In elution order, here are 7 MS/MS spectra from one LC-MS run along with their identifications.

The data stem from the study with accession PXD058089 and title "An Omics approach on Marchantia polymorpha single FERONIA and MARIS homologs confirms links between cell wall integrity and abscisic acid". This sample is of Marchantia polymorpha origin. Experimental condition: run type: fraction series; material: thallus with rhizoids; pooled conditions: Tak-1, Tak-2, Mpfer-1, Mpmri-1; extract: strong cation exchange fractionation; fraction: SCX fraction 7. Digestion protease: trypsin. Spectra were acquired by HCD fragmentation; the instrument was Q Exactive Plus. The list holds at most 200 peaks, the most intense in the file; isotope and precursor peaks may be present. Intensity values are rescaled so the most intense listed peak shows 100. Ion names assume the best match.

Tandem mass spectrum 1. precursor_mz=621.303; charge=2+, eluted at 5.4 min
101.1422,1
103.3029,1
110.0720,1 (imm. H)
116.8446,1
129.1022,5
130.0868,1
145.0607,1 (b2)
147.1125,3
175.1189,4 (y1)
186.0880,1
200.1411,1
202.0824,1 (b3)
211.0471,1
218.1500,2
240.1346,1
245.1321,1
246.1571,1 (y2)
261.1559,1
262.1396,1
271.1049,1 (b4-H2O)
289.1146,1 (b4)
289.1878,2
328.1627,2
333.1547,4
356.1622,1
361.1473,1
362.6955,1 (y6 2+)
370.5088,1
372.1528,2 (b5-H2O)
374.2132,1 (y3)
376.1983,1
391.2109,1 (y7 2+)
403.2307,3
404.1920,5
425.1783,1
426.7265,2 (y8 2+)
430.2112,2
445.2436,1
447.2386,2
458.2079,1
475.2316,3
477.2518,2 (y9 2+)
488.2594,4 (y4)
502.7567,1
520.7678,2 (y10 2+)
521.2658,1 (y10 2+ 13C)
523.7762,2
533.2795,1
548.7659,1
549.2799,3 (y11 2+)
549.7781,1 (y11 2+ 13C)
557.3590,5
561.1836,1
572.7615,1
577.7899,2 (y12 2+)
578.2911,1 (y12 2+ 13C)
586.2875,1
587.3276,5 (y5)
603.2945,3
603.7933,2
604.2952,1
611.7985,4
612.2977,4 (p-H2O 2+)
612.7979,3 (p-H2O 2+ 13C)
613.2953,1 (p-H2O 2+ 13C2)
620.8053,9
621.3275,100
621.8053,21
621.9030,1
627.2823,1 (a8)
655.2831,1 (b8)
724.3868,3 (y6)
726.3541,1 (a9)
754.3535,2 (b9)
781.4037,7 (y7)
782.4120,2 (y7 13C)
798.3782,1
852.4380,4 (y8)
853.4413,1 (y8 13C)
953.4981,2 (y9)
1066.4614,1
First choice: SGGSTAGHVNQAR
Confidence in the match: very strong
Chemical formula: C48H80N20O19
Measured neutral mass: 1240.591 Da
Order not fixed by the main ion series: none

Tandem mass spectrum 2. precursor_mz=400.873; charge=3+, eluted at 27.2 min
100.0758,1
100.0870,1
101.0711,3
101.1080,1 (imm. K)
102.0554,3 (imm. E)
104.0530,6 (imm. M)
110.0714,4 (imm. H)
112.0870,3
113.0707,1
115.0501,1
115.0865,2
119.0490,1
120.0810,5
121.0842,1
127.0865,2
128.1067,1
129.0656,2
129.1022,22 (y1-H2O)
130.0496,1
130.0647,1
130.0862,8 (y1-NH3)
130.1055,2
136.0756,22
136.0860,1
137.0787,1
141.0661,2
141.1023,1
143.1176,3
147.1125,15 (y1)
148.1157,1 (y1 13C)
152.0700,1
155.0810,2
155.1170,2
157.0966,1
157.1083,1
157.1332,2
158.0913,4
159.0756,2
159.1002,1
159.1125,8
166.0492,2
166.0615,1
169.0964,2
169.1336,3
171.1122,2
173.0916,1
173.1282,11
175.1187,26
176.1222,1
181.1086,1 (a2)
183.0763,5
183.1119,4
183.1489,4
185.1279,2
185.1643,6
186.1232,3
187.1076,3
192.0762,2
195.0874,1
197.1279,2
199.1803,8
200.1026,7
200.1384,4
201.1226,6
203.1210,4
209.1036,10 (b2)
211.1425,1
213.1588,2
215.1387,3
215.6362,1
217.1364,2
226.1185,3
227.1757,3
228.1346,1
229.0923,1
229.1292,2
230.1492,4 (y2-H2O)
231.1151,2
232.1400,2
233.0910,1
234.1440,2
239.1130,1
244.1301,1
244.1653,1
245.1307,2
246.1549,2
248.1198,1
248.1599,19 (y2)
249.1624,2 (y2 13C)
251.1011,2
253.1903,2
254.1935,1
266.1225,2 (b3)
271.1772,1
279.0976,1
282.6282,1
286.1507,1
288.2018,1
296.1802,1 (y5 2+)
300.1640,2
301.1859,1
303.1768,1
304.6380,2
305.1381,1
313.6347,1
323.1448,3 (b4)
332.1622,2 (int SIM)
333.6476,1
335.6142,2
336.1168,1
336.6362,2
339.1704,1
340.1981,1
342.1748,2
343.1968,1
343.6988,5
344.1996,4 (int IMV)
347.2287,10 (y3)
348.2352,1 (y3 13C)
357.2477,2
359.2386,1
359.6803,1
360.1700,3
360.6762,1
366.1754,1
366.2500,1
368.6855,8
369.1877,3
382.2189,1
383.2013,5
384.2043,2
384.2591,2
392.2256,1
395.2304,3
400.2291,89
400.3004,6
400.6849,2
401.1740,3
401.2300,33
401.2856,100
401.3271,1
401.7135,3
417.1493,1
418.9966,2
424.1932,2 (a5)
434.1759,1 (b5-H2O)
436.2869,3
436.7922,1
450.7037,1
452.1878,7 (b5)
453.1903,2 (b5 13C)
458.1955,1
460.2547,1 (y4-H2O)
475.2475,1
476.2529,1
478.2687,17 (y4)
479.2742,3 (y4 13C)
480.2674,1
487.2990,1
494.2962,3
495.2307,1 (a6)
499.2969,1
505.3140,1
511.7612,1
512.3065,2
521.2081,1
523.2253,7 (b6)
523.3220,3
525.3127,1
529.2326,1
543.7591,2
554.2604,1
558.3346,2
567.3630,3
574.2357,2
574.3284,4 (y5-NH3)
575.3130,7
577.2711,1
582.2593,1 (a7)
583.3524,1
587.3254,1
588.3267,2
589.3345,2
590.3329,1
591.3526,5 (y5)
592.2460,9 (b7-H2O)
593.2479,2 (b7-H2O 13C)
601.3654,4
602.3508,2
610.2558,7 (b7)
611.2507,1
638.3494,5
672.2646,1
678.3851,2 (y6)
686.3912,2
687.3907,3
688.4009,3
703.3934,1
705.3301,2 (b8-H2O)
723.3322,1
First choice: AHGGEASIMVTK
Confidence in the match: very strong
Chemical formula: C50H85N15O17S
Measured neutral mass: 1199.597 Da
Order not fixed by the main ion series: A1-H2

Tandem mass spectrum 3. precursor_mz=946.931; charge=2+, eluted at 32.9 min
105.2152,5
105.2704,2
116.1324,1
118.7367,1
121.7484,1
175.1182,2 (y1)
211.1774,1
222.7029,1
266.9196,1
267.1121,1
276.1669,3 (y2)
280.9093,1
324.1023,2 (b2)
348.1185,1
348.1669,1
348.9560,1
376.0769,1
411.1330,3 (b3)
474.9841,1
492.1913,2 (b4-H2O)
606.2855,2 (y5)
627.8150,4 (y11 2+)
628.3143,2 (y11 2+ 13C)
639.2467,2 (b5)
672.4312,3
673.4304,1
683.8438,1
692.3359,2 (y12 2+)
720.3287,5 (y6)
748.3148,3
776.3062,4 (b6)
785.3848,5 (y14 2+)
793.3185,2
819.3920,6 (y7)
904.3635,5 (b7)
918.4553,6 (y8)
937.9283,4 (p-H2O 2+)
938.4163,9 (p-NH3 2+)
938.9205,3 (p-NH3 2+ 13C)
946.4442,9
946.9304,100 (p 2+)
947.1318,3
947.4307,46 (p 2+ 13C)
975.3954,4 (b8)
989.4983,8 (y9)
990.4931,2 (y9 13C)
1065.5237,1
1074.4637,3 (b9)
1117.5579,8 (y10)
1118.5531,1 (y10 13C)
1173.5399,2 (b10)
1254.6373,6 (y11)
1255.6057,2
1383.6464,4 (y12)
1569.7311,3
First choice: YC[Carbamidomethyl]SVEHQAVVNSNETR
Confidence in the match: very strong
Chemical formula: C77H121N25O29S
Measured neutral mass: 1891.847 Da
Order not fixed by the main ion series: Y1-C2, S12-E14

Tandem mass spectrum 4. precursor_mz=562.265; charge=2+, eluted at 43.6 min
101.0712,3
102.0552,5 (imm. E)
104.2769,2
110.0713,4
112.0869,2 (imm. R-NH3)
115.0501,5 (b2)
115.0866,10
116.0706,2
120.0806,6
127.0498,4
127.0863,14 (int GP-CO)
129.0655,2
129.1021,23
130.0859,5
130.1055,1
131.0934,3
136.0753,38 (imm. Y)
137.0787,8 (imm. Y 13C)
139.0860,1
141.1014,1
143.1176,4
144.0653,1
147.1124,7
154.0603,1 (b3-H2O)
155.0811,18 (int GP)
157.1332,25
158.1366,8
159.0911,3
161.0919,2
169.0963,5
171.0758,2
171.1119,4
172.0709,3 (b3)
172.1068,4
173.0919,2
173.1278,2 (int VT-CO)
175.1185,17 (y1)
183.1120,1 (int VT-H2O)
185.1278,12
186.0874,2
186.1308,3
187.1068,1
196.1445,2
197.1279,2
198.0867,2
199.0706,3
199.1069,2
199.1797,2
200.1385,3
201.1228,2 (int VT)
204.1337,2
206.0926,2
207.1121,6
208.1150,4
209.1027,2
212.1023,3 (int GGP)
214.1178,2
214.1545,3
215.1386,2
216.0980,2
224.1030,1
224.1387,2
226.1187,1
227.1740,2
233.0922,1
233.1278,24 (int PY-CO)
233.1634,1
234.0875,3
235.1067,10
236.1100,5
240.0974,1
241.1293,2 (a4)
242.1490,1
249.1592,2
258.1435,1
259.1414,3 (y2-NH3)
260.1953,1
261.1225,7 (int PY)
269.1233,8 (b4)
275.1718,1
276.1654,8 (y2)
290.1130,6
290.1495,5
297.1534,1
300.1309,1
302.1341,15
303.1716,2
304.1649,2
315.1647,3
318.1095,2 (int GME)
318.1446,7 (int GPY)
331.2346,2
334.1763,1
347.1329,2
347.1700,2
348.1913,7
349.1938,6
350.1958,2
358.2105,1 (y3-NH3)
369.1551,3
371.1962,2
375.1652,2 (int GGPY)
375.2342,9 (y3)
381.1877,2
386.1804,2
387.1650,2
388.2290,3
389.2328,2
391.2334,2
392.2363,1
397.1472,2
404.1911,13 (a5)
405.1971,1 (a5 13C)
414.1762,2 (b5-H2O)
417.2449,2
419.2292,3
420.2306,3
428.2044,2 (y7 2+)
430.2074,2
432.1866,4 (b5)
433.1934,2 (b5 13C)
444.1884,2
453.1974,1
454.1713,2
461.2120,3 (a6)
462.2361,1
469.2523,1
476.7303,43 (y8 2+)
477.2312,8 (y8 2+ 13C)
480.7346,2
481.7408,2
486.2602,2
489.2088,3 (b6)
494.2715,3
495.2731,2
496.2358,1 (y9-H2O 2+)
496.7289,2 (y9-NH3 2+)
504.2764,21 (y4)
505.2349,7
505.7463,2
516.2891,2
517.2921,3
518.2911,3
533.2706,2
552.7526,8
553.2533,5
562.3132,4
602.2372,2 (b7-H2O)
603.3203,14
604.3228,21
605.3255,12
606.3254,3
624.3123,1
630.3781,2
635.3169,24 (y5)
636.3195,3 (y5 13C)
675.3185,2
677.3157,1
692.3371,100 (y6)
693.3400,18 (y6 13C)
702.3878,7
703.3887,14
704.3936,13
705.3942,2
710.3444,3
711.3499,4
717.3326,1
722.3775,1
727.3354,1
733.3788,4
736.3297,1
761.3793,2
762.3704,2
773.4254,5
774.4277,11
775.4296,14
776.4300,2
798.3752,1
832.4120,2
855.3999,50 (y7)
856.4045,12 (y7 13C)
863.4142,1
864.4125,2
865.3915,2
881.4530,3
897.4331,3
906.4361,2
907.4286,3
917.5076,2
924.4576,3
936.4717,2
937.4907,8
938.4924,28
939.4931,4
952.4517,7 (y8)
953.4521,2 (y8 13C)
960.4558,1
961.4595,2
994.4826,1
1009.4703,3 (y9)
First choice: GGGPYGMEVTR
Confidence in the match: very strong
Chemical formula: C47H74N14O16S
Measured neutral mass: 1122.515 Da
Order not fixed by the main ion series: none

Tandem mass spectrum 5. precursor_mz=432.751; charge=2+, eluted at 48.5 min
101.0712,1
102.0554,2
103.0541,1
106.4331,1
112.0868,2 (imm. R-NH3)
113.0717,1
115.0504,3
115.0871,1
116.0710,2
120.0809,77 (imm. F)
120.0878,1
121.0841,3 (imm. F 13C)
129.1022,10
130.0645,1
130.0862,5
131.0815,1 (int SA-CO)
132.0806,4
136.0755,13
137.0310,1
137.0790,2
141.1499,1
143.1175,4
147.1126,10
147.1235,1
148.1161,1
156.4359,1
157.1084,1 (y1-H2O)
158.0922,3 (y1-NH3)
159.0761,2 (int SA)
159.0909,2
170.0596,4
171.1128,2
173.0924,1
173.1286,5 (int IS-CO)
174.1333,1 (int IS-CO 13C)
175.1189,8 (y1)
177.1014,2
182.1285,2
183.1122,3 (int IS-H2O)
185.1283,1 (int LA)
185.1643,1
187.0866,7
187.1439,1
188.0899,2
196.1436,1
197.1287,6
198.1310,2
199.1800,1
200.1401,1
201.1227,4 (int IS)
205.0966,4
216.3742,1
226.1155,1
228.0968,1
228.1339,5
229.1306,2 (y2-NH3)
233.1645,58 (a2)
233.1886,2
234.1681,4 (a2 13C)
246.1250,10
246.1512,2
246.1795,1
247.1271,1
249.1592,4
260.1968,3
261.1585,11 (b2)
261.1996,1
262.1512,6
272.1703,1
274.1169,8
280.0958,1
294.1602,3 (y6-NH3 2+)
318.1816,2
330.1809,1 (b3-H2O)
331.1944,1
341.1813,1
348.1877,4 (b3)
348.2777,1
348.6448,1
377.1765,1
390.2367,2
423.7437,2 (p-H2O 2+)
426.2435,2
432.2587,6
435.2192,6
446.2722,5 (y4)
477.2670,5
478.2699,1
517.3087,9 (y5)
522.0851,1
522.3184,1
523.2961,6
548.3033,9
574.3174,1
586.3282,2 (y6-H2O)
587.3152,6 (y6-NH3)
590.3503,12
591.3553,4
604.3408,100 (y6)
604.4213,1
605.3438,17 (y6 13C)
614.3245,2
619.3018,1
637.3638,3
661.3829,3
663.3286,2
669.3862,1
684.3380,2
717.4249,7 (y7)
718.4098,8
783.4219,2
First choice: FISASLAR
Confidence in the match: very strong
Chemical formula: C39H65N11O11
Measured neutral mass: 863.487 Da
Order not fixed by the main ion series: S5-A7

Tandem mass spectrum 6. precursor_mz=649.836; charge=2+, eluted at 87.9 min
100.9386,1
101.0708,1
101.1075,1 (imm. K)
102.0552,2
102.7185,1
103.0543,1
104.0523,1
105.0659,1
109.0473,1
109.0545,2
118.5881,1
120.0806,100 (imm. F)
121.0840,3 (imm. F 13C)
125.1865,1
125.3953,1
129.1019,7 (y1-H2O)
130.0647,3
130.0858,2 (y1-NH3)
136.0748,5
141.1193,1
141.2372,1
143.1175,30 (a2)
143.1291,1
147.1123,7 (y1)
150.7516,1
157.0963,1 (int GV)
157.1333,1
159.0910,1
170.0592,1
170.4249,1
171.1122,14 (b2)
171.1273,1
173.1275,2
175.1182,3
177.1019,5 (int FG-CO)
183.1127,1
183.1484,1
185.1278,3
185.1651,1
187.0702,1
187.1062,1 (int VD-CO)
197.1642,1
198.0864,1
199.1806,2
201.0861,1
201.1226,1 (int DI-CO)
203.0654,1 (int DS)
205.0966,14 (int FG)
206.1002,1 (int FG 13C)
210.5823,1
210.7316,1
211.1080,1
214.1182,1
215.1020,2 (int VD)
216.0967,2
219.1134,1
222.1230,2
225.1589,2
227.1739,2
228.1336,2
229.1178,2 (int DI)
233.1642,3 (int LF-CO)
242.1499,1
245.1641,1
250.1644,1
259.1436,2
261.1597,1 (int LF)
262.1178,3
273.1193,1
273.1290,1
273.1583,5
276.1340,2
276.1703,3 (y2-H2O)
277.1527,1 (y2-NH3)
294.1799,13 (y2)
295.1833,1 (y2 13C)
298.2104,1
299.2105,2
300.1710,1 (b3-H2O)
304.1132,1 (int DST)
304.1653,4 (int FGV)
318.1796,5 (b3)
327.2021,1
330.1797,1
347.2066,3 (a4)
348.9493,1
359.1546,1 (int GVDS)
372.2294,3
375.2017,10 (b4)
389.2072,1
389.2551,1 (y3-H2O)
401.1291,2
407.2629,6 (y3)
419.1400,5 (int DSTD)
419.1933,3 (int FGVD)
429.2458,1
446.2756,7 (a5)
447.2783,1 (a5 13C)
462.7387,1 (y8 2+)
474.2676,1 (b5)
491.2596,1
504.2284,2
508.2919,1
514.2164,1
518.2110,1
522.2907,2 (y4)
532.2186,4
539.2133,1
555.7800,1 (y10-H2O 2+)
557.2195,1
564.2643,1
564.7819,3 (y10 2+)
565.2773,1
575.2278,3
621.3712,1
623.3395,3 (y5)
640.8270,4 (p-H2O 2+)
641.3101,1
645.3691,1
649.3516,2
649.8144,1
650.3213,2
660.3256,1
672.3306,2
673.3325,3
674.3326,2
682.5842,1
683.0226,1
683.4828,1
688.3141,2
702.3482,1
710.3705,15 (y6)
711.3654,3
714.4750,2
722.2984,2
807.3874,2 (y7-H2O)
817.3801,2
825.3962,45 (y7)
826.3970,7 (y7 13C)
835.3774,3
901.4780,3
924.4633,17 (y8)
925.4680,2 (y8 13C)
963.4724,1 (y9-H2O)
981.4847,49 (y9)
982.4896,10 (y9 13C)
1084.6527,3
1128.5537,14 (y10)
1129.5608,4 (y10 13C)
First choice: GLFGVDSTDIFK
Confidence in the match: very strong
Chemical formula: C60H91N13O19
Measured neutral mass: 1297.657 Da
Order not fixed by the main ion series: G1-L2

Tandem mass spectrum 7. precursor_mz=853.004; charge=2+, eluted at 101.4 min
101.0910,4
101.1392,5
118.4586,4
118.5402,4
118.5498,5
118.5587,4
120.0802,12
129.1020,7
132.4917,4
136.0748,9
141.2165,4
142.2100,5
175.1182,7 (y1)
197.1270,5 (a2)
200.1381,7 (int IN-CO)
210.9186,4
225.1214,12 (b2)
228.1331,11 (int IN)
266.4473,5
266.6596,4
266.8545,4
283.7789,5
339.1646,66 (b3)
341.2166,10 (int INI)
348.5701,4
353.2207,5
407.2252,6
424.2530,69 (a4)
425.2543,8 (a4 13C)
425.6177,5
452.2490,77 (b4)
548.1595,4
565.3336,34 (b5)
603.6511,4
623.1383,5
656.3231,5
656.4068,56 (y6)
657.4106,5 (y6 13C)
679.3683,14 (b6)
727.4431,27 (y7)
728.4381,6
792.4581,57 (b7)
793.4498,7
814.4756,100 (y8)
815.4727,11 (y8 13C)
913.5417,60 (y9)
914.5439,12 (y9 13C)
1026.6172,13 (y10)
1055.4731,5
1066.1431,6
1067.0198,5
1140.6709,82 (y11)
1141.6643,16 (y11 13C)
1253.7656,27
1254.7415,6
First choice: [Gln->pyro-Glu]-QINIINLVSAPASILR
Confidence in the match: very strong
Chemical formula: C77H133N21O22
Measured neutral mass: 1703.993 Da
Order not fixed by the main ion series: Q1-I2, P11-L15